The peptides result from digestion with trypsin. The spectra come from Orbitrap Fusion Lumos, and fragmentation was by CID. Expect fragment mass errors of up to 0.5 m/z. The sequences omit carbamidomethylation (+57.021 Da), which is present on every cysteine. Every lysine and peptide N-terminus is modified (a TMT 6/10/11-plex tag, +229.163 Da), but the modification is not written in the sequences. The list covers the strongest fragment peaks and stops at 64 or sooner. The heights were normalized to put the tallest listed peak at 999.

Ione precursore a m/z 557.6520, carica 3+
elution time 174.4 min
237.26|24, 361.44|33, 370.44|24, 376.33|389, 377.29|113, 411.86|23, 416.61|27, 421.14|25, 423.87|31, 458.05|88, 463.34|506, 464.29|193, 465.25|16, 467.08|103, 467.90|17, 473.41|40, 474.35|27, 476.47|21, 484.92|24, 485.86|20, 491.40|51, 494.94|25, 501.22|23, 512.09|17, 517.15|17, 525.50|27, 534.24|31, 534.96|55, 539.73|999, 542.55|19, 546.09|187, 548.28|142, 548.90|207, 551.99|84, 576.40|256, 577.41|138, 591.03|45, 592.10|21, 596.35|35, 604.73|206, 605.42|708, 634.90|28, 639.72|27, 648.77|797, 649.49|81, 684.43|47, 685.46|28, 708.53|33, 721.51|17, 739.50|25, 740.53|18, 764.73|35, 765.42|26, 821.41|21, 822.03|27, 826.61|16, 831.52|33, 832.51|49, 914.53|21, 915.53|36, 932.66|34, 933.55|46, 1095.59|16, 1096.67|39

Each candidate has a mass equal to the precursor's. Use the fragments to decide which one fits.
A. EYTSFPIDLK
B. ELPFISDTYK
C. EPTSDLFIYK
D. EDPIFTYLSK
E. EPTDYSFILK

Choice D (EDPIFTYLSK). Matched fragment ions of the b and y series: 2 for A, 3 for B, 2 for C, 11 for D and 1 for E.

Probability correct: 0.99
Explained peaks: y1 (376.33), y2 (463.34), y3 (576.40), y4 (739.50), b4 (684.43), b5 (831.52), b6 (932.66), b6^2 (467.08), b7 (1095.59), b7^2 (548.28), b8^2 (604.73), b9^2 (648.77), b6-H2O (914.53), b6-H2O^2 (458.05), b7-H2O^2 (539.73), p-H2O^3 (551.99), y1 isotope (377.29), y2 isotope (464.29)